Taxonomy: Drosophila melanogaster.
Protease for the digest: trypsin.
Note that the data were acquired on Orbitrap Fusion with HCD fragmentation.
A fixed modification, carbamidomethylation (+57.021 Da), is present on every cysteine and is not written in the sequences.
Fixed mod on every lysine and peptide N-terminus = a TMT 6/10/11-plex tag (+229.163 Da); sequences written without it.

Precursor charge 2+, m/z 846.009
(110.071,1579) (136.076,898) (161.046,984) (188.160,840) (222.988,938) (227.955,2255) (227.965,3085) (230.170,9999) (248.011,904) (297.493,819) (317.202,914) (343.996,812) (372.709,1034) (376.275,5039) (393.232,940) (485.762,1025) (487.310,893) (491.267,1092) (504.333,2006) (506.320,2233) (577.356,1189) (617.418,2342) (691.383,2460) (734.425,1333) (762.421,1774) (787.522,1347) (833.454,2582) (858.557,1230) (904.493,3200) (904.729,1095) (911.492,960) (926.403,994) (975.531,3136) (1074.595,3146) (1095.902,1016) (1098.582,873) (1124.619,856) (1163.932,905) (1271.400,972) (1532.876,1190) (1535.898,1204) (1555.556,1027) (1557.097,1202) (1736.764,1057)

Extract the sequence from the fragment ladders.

The precursor appears at m/z 846.009 with charge 2+; its neutral mass is 1690.003 Da.

The y ladder begins at 19.018 (water plus a proton) and is read from the C-terminus:
y1 376.275: +357.257 = K(+229.16)
y2 504.333: +128.058 = Q
y3 617.418: +113.085 = L/I
y5 787.522: +170.104 = tentatively A + V, or G + L/I, order unknown
y6 858.557: +71.035 = A
How far from the last y ion to MH+? 832.45 = a gap of unknown composition

The b ladder begins at 1.007 (a proton) and is read from the N-terminus:
b1 317.202: +316.195 = S with the terminal +229.16
b3 491.267: +174.065 = possibly S + S
b5 691.383: +200.116 = tentatively L/I + S, or T + V, order unknown
b6 762.421: +71.038 = A
b7 833.454: +71.033 = A
b8 904.493: +71.039 = A
b9 975.531: +71.038 = A
b10 1074.595: +99.064 = V
From the end of the b ladder to the whole peptide (MH+, less water): 598.41 = a gap of unknown composition

These steps get as far as S[174.065][200.116]AAAAVLQK, leaving the gaps open. Read L as L or I.

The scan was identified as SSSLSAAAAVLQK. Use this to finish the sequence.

174.065 Da is SS, whose residues add up to 174.064.
200.116 Da is LS, whose residues add up to 200.116.
The peptide's calculated mass is 1690.003 Da.

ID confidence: 99%
Identified fragments: 230.170 [whole tag]; 376.275 [y1]; 904.493 [b8]; 1074.595 [b10]; 975.531 [b9]; 833.454 [b7]; 691.383 [b5]; 617.418 [y3]; 504.333 [y2]; 762.421 [b6]; 787.522 [y5]; 734.425 [a6]; 858.557 [y6]; 491.267 [b3]; 317.202 [b1]; 487.310 [y2-NH3]